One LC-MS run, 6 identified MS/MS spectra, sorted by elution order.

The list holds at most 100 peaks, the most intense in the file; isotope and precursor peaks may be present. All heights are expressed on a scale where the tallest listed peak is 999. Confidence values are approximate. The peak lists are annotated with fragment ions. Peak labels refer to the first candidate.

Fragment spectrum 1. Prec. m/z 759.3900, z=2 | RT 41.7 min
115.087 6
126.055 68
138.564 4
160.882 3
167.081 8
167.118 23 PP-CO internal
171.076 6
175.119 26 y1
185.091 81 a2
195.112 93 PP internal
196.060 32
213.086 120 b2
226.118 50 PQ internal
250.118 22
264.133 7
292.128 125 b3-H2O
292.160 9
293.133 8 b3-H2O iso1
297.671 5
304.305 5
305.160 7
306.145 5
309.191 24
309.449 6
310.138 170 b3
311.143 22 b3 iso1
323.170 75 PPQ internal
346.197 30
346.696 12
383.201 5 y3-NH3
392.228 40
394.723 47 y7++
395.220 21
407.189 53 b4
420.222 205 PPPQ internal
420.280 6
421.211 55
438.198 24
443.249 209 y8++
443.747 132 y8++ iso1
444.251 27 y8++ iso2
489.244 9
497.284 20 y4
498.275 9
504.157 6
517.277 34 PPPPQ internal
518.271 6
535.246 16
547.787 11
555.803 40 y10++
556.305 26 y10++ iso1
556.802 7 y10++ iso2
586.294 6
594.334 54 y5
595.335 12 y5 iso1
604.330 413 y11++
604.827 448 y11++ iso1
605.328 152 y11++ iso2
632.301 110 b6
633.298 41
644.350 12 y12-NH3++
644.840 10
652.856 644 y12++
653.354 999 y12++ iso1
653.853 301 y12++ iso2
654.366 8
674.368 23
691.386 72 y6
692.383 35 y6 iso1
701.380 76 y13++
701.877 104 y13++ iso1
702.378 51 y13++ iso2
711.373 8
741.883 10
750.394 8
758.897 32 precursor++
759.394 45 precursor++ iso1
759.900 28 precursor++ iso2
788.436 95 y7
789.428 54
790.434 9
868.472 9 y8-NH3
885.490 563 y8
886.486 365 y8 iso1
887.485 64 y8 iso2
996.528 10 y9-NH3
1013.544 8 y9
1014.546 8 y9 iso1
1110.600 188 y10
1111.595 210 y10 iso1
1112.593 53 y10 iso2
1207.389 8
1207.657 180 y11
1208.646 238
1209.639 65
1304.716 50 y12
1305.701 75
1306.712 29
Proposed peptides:
1. DPPPPQPPPPPPQR isolated at M+1: 90%

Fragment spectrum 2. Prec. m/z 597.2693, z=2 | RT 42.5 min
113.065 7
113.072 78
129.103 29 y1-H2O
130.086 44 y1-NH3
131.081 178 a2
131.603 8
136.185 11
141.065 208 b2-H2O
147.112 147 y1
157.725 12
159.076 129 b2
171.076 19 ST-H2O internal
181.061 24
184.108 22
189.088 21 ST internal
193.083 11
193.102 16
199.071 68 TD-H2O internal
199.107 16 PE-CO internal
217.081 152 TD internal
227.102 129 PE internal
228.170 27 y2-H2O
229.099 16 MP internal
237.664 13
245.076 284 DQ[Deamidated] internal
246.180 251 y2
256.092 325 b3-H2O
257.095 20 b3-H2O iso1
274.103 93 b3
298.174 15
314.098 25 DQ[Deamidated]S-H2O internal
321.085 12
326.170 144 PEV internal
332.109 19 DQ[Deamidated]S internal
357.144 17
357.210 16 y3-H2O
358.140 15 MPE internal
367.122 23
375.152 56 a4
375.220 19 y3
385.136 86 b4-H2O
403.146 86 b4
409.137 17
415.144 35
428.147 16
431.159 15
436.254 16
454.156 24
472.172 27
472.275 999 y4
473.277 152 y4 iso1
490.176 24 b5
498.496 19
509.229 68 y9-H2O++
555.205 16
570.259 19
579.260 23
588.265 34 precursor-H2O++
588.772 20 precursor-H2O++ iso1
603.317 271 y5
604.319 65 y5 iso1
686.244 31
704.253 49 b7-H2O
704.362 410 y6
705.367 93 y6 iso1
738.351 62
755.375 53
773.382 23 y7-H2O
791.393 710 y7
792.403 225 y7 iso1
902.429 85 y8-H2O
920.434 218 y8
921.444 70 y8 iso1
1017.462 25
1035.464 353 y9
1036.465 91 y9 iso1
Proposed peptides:
1. GTDQ[Deamidated]STMPEVK: 99%

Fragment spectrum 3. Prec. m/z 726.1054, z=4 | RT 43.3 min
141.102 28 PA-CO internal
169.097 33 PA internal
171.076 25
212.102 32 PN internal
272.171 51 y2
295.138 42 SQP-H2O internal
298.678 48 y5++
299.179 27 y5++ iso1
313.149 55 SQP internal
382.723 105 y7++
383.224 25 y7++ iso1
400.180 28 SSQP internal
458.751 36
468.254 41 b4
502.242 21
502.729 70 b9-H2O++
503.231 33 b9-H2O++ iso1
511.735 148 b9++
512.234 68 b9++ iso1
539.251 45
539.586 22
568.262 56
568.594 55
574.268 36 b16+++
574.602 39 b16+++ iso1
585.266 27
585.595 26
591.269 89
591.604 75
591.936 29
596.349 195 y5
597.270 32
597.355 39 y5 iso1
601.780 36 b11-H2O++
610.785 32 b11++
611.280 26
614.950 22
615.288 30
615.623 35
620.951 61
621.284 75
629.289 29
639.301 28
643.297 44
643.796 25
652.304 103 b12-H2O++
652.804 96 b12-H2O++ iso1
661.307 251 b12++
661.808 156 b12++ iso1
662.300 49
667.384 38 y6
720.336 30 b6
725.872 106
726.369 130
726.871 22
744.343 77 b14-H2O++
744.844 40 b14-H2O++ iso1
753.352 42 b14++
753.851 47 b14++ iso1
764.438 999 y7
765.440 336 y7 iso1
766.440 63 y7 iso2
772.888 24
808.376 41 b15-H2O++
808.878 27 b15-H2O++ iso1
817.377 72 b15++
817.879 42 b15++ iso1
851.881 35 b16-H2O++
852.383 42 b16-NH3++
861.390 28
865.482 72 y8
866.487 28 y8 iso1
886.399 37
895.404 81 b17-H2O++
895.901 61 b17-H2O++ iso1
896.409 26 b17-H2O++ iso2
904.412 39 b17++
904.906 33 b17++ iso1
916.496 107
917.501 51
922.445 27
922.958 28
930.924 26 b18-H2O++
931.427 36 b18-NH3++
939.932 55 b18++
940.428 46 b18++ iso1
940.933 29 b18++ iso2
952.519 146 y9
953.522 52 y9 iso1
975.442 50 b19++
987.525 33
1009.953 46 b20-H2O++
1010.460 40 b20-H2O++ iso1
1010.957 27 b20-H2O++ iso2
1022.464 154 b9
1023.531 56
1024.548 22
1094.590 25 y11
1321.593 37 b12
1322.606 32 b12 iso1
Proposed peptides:
1. VPRN[Deamidated]HDSSQPTTPSQSSAASTPAPNLPR: 98%

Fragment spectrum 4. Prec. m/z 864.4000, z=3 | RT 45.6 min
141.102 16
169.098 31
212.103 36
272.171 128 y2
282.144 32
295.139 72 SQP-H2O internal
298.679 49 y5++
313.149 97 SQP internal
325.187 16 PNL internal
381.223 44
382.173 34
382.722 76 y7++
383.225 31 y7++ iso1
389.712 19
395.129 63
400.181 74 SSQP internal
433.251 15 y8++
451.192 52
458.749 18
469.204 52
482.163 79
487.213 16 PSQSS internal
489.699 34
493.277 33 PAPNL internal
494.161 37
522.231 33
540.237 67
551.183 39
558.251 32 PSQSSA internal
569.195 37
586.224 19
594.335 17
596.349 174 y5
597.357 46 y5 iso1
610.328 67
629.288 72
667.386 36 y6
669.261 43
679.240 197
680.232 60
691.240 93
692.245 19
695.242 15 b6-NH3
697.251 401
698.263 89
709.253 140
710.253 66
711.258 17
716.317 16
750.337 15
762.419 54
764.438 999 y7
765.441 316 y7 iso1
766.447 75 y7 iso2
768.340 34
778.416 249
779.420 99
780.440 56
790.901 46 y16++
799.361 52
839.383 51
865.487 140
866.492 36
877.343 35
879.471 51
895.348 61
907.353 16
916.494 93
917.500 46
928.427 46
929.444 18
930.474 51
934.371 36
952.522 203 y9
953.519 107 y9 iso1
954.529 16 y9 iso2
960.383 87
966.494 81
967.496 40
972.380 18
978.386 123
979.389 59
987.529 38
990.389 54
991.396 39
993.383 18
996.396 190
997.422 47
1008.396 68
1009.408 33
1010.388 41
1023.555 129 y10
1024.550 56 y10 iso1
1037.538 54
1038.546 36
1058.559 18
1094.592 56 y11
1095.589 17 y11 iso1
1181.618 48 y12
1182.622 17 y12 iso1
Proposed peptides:
1. [Carbamyl]-NHDSSQPTTPSQSSAASTPAPNLPR: 90%

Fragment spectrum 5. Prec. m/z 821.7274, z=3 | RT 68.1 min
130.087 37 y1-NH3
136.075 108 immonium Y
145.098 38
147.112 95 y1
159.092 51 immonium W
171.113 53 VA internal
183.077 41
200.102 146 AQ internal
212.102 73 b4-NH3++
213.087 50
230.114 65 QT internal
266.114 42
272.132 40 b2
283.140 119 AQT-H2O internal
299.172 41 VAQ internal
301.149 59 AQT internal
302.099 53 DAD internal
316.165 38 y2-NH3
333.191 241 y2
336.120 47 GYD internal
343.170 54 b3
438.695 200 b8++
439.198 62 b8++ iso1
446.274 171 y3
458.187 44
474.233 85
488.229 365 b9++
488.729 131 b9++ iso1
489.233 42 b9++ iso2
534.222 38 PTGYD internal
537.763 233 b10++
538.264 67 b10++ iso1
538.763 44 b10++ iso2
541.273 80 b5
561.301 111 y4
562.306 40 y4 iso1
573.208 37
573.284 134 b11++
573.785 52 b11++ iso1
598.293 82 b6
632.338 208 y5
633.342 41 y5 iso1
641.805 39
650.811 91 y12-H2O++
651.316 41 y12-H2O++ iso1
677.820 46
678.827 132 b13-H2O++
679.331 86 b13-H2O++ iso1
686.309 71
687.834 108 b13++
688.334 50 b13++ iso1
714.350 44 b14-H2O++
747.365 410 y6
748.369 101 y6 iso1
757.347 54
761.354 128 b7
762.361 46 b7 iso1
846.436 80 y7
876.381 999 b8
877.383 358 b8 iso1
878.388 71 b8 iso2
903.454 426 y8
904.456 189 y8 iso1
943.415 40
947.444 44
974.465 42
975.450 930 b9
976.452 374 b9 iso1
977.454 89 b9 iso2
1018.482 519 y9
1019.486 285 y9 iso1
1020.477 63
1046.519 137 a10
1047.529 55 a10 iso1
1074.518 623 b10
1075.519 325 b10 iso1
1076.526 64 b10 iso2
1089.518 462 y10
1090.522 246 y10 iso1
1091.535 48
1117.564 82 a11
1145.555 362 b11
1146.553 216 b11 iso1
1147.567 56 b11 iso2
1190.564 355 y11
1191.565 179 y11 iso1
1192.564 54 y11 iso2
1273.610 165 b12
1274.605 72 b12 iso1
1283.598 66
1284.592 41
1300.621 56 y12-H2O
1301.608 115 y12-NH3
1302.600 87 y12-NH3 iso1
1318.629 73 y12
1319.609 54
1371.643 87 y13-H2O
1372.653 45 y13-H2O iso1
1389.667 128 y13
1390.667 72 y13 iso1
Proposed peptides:
1. N[Deamidated]RAPTGYDVVAQTADGVDADLWK: 99%

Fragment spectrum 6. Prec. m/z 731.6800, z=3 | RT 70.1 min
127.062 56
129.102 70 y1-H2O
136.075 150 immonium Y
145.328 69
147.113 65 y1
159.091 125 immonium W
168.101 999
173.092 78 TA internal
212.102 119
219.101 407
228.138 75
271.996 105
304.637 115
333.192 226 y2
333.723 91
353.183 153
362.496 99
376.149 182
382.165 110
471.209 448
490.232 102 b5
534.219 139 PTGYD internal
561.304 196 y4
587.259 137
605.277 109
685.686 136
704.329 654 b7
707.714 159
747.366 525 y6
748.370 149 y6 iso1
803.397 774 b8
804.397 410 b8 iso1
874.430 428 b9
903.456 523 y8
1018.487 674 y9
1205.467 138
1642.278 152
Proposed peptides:
1. APTGYDVVAQ[Deamidated]TADGVDADLWK: 95%

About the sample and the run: The sample material stems from Homo sapiens. Digest: trypsin. Spectra were acquired by HCD fragmentation.